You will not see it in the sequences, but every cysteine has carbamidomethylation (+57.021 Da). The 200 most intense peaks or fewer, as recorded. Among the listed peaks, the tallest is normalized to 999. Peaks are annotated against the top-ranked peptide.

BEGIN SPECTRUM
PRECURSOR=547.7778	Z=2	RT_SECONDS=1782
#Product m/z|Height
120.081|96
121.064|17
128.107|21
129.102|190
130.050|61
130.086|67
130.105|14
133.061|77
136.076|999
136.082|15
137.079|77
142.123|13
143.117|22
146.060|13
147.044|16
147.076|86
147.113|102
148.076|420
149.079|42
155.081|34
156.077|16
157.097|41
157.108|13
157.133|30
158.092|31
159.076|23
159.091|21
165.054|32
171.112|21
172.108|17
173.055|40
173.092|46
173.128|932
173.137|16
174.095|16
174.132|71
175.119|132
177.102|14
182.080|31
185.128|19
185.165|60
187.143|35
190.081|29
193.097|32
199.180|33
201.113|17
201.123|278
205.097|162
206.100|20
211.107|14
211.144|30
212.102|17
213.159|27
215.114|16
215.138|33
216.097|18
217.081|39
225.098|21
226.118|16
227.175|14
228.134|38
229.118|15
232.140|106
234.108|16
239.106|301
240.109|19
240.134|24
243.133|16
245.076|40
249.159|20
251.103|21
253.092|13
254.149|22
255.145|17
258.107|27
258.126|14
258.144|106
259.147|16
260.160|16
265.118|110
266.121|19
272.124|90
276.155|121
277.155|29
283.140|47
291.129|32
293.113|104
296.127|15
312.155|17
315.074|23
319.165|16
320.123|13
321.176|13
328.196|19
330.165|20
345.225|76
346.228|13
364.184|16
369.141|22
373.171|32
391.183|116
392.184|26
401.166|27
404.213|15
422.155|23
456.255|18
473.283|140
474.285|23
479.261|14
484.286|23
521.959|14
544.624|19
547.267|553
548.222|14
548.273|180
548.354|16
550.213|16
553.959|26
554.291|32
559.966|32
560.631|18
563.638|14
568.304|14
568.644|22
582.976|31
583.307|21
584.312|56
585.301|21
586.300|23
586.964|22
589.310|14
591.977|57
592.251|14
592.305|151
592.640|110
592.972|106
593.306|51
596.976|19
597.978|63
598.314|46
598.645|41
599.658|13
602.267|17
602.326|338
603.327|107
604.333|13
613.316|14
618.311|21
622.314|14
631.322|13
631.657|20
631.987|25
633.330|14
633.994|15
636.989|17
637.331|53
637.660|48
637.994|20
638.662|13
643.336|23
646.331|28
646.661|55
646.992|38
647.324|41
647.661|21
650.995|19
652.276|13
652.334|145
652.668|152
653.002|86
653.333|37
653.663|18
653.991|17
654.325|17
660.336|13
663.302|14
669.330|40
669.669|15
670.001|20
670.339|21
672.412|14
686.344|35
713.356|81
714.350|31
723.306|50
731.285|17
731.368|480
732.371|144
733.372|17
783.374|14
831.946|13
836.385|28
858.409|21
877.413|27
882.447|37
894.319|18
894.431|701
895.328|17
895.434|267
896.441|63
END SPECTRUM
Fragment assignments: 136.076 Y immonium, 173.128 a2, 894.431 y7, 731.368 y6, 602.326 y5, 201.123 b2, 895.434 y7+i, 732.371 y6+i, 473.283 y4, 175.119 y1, 265.118 int. YE-CO, 603.327 y5+i, 232.140 y2, 293.113 int. YE, 713.356 y6-H2O, 137.079 Y immonium+i, 345.225 y3, 174.132 a2+i, 896.441 y7+2i, 584.312 y5-H2O, 158.092 y1-NH3, 277.155 int. LY, 877.413 y7-NH3, 258.107 int. EQ, 422.155 int. YEE, 474.285 y4+i, 143.117 int. LG-CO, 171.112 int. LG, 585.301 y5-NH3, 249.159 int. LY-CO, 266.121 int. YE-CO+i, 328.196 y3-NH3, 456.255 y4-NH3, 733.372 y6+2i, 550.213 int. YEEQ, 215.114 y2-NH3, 364.184 b3, 346.228 y3+i, 604.333 y5+2i, 157.108 y1-H2O
Rank 1: SLYEEQLGR
Assignment confidence: very strong, 99%
Could also be: n/a
Modifications: none; Elemental formula: C47H75N13O17; Calculated monoisotopic mass: 1093.5404 Da; Mass error: +0.6 ppm; Explained intensity: 45%; Order not shown by the fragments: S1-L2

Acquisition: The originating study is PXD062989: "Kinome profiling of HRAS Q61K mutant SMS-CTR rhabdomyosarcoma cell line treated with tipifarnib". Source species: Homo sapiens. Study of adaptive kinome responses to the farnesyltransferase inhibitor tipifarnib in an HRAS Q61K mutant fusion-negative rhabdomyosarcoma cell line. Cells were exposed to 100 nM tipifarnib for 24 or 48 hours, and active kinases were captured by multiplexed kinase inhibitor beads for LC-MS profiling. Recorded for this sample: strain: SMS-CTR; material: rhabdomyosarcoma cell line; genotype: HRAS Q61K mutant; extract: multiplexed kinase inhibitor bead enrichment. Peptides were generated by digestion with trypsin. The peptide ions were fragmented by HCD; the mass spectrometer was Q Exactive HF.